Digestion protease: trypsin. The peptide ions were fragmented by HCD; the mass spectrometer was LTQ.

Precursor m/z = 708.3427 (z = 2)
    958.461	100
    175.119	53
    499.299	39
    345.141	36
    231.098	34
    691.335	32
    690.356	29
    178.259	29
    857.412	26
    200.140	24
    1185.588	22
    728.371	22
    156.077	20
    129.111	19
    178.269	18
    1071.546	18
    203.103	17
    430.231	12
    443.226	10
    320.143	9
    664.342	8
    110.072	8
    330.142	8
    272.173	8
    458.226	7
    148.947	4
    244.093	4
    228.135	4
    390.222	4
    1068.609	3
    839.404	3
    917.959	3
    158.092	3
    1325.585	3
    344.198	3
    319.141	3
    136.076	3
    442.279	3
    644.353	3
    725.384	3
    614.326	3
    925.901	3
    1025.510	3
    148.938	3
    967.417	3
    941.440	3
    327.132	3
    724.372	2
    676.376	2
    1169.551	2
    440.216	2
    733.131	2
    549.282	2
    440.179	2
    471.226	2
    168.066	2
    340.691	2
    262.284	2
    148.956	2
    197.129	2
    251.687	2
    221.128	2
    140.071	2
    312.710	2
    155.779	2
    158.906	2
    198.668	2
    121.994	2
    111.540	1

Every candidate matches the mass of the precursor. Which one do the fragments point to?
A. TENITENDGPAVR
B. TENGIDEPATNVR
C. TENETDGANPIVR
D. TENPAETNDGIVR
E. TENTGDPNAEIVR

A
b and y ions matched in the spectrum: 12 for A, 5 for B, 5 for C, 5 for D and 5 for E.

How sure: near certain
Marked peaks: 175.119 y1 | 442.279 y4 | 499.299 y5 | 614.326 y6 | 728.371 y7 | 857.412 y8 | 958.461 y9 | 1071.546 y10 | 1185.588 y11 | 231.098 b2 | 345.141 b3 | 458.226 b4 | 158.092 y1-17 | 839.404 y8-18 | 941.440 y9-17 | 327.132 b3-18 | 440.216 b4-18 | 203.103 a2 | 430.231 a4 | 200.140 internal-NI-28 | 228.135 internal-NI | 244.093 internal-EN